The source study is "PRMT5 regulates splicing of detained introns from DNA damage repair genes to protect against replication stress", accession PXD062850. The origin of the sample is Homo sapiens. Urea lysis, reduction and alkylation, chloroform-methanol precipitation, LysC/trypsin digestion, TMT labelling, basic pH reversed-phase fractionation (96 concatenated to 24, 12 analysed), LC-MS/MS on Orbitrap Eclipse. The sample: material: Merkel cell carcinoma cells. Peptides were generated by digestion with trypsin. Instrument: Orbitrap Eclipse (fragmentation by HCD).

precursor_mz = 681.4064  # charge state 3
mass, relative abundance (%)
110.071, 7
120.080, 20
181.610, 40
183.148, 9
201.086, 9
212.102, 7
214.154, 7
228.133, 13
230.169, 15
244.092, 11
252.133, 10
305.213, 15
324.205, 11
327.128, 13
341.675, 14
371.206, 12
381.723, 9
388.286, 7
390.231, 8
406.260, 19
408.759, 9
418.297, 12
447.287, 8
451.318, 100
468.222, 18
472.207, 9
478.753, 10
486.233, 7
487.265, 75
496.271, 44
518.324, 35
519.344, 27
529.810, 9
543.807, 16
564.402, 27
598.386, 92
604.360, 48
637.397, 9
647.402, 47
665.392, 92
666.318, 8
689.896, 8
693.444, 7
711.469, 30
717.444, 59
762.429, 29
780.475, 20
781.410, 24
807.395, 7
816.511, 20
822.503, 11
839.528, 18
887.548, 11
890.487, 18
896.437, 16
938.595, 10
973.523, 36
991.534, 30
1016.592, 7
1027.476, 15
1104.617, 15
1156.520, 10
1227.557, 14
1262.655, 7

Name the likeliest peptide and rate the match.
[+304.2071]-TLQDQTLVQIFK[+304.2071] (99%)

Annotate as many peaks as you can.
451.318: y(1)+ | 598.386: y(2)+ | 711.469: y(3)+ | 839.528: y(4)+ | 938.595: y(5)+ | 406.260: b(1)+ | 519.344: b(2)+ | 647.402: b(3)+ | 762.429: b(4)+ | 890.487: b(5)+ | 991.534: b(6)+ | 1104.617: b(7)+ | 822.503: y(4)-NH3+ | 689.896: y(9)-NH3++ | 973.523: b(6)-H2O+ | 120.080: imm F | 305.213: tag ion

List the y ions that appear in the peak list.
y1, y2, y3, y4 and y5.

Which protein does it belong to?
PHD finger protein 3 (PHF3, Q92576), residues 579 to 590.